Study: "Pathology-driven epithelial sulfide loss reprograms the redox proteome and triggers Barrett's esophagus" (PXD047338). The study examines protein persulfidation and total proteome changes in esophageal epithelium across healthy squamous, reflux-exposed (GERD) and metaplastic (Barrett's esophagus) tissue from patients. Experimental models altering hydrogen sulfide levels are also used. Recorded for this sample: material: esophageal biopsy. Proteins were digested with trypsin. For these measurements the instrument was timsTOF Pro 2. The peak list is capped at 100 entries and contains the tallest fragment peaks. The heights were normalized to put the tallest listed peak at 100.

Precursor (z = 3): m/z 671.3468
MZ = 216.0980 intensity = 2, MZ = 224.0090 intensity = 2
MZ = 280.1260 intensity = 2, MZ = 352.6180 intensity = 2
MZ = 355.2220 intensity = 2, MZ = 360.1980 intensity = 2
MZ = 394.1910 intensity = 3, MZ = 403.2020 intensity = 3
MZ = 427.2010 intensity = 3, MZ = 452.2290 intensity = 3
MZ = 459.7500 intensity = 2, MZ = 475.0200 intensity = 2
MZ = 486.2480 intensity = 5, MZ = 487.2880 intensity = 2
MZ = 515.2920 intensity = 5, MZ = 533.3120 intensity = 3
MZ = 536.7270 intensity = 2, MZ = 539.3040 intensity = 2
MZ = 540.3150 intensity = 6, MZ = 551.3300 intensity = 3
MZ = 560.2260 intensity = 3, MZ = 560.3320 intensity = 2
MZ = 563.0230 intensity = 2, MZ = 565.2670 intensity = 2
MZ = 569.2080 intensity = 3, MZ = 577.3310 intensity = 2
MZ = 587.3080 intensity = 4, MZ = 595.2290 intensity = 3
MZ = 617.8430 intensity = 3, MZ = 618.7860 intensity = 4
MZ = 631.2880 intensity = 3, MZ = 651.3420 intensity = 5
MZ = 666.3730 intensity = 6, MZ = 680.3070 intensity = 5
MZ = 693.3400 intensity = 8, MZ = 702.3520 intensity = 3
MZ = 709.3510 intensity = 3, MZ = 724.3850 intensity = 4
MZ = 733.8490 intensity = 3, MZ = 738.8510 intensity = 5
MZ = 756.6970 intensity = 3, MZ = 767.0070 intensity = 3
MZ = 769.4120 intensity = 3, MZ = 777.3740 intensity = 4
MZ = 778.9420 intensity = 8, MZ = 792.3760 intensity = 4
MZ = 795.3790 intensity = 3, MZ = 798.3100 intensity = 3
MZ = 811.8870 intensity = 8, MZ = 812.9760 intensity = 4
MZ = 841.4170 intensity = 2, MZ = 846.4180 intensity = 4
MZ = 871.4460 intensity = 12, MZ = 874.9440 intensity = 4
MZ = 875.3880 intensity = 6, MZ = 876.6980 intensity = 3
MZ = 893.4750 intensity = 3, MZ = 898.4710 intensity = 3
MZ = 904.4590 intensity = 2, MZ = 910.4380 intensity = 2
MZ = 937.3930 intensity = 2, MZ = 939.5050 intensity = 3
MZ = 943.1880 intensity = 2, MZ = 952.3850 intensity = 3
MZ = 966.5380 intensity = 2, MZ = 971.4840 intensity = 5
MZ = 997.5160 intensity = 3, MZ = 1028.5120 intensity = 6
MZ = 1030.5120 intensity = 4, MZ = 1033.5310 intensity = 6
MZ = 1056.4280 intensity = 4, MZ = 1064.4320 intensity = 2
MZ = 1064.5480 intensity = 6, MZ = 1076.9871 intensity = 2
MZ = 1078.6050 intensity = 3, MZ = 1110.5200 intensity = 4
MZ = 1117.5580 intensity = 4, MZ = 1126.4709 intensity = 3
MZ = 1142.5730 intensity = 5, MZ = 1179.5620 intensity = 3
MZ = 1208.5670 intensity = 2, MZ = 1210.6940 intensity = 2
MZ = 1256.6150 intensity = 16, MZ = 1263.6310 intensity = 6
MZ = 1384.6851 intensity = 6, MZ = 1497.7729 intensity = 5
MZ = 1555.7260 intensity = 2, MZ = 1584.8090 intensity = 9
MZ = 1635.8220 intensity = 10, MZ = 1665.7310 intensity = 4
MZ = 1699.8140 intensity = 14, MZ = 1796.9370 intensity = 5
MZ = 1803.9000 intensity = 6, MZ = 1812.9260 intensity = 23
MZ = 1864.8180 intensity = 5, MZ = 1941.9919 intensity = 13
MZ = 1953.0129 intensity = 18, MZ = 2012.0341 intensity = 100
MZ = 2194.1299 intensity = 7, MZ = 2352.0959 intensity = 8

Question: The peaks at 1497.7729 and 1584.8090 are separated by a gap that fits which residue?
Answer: Spacing 87.0361 -> serine (S), residue mass 87.0320.

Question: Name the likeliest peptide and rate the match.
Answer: AKLDSLQDIGM[Oxidation]DHQALLK (99%)

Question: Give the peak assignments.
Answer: 2012.0341 -> p, 1812.9260 -> y16, 1256.6150 -> y11, 1699.8140 -> y15, 871.4460 -> b8, 1635.8220 -> y15-CH4SO, 1584.8090 -> y14, 811.8870 -> b15-NH3^2, 1028.5120 -> y9, 1384.6851 -> y12, 515.2920 -> b5, 971.4840 -> y8, 486.2480 -> y8^2, 1497.7729 -> y13, 841.4170 -> y15-H2O^2, 487.2880 -> a5, 355.2220 -> y6^2, 966.5380 -> b9-H2O

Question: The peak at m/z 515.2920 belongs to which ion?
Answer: Peak at m/z 515.2920, assigned b5: the first 5 residues (AKLDS), charge 1+.

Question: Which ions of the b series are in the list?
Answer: b5 and b8.